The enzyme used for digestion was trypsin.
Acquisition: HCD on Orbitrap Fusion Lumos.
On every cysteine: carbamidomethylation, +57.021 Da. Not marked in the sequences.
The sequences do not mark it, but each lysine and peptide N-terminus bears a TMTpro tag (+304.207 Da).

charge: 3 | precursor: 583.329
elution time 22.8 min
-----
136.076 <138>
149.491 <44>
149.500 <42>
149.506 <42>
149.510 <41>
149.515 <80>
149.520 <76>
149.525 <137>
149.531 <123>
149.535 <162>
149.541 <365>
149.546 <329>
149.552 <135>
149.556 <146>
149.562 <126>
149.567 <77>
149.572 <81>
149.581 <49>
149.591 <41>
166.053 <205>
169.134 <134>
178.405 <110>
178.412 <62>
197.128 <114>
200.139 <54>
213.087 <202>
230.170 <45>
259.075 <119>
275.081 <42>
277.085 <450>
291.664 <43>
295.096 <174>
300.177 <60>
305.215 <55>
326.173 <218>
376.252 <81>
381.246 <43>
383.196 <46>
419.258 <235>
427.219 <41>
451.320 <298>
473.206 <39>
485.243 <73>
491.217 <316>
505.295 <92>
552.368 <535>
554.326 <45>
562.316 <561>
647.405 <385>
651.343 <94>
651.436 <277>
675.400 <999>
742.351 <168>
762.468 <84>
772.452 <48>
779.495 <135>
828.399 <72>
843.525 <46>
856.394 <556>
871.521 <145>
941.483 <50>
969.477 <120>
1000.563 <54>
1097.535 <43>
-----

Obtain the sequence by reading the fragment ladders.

The neutral mass of the precursor (m/z 583.329, 3+) is 1746.965 Da.

Reading from the C-terminal end, the y series starts at water plus a proton (19.018):
y1 451.320: +432.302 = K(+304.21)
y2 552.368: +101.048 = T
y3 651.436: +99.068 = V
y4 779.495: +128.059 = Q
From the final y ion to the full peptide (MH+): 968.48 = an open gap

b series from the N-terminal end, starting value H+ (1.007):
b1 419.258: +418.251 = N with the terminal +304.21
b3 742.351: +323.093 = possibly C(+57.02) + Y (order not shown)
b4 856.394: +114.043 = N
b5 969.477: +113.083 = L/I
b6 1097.535: +128.058 = Q
Final b -> MH+ less water: 632.43 = an open gap

What the steps support is N<gap 323.093>NLQVTK; they leave the rest open. L is written for L/I.

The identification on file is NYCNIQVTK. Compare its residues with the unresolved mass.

YC(+57.02) weighs 323.094, for the gap of 323.093.
The whole peptide comes to 1746.958 Da, against 1746.965 measured.

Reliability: 99%
Annotation:
- 136.076: immonium Y
- 305.215: cleaved tag
- 381.246: y4-H2O++
- 419.258: b1+
- 451.320: y1+
- 552.368: y2+
- 554.326: a2+
- 651.436: y3+
- 742.351: b3+
- 762.468: y4-NH3+
- 779.495: y4+
- 828.399: a4+
- 856.394: b4+
- 941.483: a5+
- 969.477: b5+
- 1097.535: b6+